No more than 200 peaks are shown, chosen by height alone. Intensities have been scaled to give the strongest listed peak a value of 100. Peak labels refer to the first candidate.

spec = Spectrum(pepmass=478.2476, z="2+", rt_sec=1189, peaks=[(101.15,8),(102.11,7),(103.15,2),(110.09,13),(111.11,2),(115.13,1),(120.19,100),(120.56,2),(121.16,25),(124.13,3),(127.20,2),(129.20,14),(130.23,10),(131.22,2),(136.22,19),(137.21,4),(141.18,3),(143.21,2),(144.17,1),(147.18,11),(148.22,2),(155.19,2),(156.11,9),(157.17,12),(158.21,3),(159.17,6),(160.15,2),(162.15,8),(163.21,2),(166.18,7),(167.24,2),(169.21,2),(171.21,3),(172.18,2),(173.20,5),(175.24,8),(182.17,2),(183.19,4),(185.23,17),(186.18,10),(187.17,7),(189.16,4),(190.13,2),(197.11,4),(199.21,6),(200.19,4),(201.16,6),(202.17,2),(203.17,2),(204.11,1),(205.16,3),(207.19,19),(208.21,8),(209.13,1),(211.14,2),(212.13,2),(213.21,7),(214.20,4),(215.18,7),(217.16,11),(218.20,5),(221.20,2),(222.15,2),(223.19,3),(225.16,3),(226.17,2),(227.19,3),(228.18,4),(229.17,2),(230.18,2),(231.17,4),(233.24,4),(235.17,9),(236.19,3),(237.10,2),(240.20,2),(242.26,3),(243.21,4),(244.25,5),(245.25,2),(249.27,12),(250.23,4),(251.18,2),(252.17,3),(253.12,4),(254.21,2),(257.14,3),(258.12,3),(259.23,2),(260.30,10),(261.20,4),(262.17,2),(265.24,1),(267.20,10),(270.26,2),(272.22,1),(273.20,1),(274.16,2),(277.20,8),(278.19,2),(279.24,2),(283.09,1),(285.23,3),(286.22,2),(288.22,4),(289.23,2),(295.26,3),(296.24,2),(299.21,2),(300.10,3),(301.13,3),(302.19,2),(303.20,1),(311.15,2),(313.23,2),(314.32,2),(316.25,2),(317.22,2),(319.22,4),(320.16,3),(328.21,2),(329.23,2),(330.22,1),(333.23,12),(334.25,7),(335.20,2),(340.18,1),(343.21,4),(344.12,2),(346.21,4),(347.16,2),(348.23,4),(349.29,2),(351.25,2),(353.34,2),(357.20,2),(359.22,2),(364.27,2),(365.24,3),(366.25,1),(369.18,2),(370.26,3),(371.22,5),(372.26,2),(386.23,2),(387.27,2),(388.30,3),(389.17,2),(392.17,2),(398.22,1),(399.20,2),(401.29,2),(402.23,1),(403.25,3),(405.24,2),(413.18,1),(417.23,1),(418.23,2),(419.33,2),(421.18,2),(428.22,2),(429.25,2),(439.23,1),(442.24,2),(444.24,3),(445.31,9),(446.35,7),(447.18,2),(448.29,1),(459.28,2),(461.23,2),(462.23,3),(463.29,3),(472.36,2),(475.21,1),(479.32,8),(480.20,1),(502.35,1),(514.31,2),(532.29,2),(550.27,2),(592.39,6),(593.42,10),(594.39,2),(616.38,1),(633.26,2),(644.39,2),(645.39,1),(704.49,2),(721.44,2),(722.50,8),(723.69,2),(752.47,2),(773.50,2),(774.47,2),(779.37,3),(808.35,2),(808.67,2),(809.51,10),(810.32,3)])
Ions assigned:
147.18 y1 +K
260.30 y2 +I
388.30 y3 +Q
445.31 y4 +G
592.39 y5 +F
235.17 b2 +FS
809.51 b7
129.20 y1-H2O
217.16 b2-H2O
346.21 b3-H2O
207.19 a2
810.32 b7+i
What it could be:
* FSEFGQIK, 99%
Elemental formula: C45H66N10O13
Theoretical neutral mass: 954.4811 Da
Error: -0.5 ppm
Bond coverage: 6 of 7
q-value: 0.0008
Protein match: RNA-binding protein 8A (411778, A0A7M7R8I1)
Protein's organism: Apis mellifera
Order not shown by the fragments: F1-S2

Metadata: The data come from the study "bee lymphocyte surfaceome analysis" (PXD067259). Source organism: Apis mellifera. The study maps the cell surface proteome (surfaceome) of honey bee hemocytes to catalogue proteins that mediate immune cell interactions. Hemocytes were shaved with trypsin to release surface peptides, which were analysed by shotgun proteomics alongside transcriptomics. Sample details: material: hemocytes; extract: cell-surface tryptic shaving peptides. Digested with trypsin. The measurements used Orbitrap Exploris 240 as the mass spectrometer and HCD for fragmentation. MS2 resolution: low (0.5 m/z tolerance).